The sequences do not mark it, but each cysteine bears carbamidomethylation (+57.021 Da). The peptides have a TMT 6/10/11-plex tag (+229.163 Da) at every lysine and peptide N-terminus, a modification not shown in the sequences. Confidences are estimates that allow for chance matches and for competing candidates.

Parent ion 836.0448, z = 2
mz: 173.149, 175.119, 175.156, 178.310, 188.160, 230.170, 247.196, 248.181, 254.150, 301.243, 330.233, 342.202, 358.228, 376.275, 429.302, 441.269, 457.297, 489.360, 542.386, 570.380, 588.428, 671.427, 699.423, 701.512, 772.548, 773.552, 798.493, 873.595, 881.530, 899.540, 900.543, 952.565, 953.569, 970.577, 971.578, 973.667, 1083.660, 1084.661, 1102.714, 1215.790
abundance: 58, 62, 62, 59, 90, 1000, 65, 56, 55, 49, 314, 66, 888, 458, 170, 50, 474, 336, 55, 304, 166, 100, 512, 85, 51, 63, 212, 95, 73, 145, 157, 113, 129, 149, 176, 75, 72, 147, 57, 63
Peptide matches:
1. QVLEVTALVLK | 0.99
PTMs: only the fixed ones | Theoretical neutral mass: 1670.0748 Da | Precursor mass error: +0.2 ppm | Matched intensity: 87% | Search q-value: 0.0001 | Neutral mass: 1670.075 Da
Peak identities:
| m/z | ion |
|---|---|
| 230.170 | intact tag |
| 330.233 | a1 |
| 342.202 | internal VLE |
| 358.228 | b1 |
| 376.275 | y1 |
| 429.302 | a2 |
| 441.269 | internal VLEV |
| 457.297 | b2 |
| 489.360 | y2 |
| 542.386 | a3 |
| 570.380 | b3 |
| 588.428 | y3 |
| 671.427 | a4 |
| 699.423 | b4 |
| 701.512 | y4 |
| 772.548 | y5 |
| 798.493 | b5 |
| 873.595 | y6 |
| 881.530 | b6-H2O |
| 899.540 | b6 |
| 900.543 | b6+i |
| 952.565 | b7-H2O |
| 953.569 | b7-H2O+i |
| 970.577 | b7 |
| 971.578 | b7+i |
| 1083.660 | b8 |

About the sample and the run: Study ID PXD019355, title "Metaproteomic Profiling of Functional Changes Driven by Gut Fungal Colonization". The biological material was derived from Mus musculus. Peptides were produced with trypsin as the protease. The spectra come from Orbitrap Fusion Lumos, and fragmentation was by HCD.